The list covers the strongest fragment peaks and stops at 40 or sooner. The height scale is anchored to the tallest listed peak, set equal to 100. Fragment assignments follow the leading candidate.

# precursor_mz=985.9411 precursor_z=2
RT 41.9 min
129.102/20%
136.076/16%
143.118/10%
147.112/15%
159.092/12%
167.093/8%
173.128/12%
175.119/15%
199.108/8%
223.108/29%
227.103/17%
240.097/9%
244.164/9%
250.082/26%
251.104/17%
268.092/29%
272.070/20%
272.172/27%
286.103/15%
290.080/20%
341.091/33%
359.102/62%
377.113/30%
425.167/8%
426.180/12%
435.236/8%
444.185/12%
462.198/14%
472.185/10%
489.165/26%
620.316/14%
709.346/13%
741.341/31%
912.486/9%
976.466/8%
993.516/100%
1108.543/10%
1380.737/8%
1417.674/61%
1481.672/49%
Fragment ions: {"175.12": "y1+ +R", "272.17": "y2+ +P", "435.24": "y3+ +Y", "620.32": "y5+ +NA", "993.52": "y8+ +PYL", "1108.54": "y9+ +D", "1481.67": "y12+ +PEM[+15.9949]", "741.34": "y12++", "290.08": "b2+ +EC[+57.0215]", "377.11": "b3+ +S", "1417.67": "y12-CH4SO+", "709.35": "y12-CH4SO++", "272.07": "b2-H2O+", "359.10": "b3-H2O+", "472.19": "b4-H2O+", "199.11": "int(PE-CO)", "227.10": "int(PE)", "489.17": "int(PEM[+15.9949]D)", "136.08": "immonium Y"}
Best candidate: EC[+57.0215]SIPEM[+15.9949]DPYLNAYPR
Chance of being right: 99%
PTMs: carbamidomethylation on C2 and oxidation on M7
Matched intensity: 63%
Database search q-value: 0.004
Neutral mass: 1969.868 Da

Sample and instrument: The peptides come from proteins digested with trypsin. Setup: Q Exactive HF, HCD.